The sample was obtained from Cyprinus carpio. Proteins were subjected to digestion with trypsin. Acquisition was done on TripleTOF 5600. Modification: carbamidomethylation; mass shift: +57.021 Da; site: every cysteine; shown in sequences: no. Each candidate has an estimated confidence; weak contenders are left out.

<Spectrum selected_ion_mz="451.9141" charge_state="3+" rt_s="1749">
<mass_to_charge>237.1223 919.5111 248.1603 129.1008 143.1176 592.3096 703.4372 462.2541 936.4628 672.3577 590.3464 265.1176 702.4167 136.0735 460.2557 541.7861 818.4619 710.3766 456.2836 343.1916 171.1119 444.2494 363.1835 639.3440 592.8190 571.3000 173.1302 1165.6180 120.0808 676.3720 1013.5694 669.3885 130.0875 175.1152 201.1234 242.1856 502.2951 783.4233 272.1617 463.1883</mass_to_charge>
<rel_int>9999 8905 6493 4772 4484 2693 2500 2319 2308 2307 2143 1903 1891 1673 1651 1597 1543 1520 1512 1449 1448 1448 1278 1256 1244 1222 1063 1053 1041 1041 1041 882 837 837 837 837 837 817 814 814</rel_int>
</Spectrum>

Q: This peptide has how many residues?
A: Residues: 12.

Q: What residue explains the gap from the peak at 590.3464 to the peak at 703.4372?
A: For a gap of 113.0908, the match is leucine or isoleucine (L/I), with residue mass 113.0841.

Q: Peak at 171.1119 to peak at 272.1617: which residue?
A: It works out to 101.0498, which fits threonine (T) (residue mass 101.0477).

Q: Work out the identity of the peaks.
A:
129.1008: y1-H2O
130.0875: y1-NH3
136.0735: Y immonium
143.1176: a2
171.1119: b2
237.1223: internal TY-CO
242.1856: internal IK
248.1603: y2
265.1176: internal TY
272.1617: b3
363.1835: y3
444.2494: y4-H2O
460.2557: y8^2+
462.2541: y4
541.7861: y9^2+
590.3464: y5
592.3096: y10^2+
703.4372: y6
818.4619: y7
919.5111: y8
1165.6180: y10-H2O

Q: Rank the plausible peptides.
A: GITYTDIKVDTK
Estimated probability: 0.99
Alternative assignments: nothing close

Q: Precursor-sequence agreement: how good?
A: Taking 451.9135 as the calculated m/z, the error equals +1.3 ppm.

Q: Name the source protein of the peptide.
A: Aerolysin-like protein (LOC109075233, A0A9Q9ZFP9), residues 358 to 369 (not unique: other genes encoding it, 2).